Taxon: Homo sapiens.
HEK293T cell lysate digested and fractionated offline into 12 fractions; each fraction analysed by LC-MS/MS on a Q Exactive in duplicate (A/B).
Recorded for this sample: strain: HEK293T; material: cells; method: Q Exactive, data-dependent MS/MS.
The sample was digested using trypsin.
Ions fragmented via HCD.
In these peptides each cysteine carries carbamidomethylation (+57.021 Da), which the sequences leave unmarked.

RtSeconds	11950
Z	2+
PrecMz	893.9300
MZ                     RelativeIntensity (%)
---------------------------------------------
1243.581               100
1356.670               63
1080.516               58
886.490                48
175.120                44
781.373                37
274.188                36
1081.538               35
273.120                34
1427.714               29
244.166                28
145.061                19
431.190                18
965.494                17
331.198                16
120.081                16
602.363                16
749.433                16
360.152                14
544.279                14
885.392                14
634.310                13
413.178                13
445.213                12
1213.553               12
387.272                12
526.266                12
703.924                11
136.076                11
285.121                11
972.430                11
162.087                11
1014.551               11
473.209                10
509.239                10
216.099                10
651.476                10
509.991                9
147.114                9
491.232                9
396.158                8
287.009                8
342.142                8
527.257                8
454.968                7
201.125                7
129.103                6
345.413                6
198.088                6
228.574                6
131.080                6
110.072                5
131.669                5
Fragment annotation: 147.114 [y1 +K]; 244.166 [y2 +P]; 331.198 [y3 +S]; 634.310 [y6 +SSQ[Deamidated]]; 781.373 [y7 +F]; 965.494 [y9 +AL]; 1080.516 [y10 +D]; 1243.581 [y11 +Y]; 1356.670 [y12 +L]; 1427.714 [y13 +A]; 145.061 [b2 +SG]; 273.120 [b3 +Q]; 360.152 [b4 +S]; 431.190 [b5 +A]; 544.279 [b6 +L]; 129.103 [y1-H2O]; 342.142 [b4-H2O]; 413.178 [b5-H2O]; 526.266 [b6-H2O]; 198.088 [int. QS-H2O]; 216.099 [int. QS]; 120.081 [immonium F]; 136.076 [immonium Y]
Peptide: SGQSALYDALFSSQ[Deamidated]SPK
Est. probability: 99%
Mods: deamidation on Q14
Matched intensity: 57%
Backbone bonds with an ion: 12 of 16
Stretches of unproven order: S1-G2, A9-L10, S12-Q14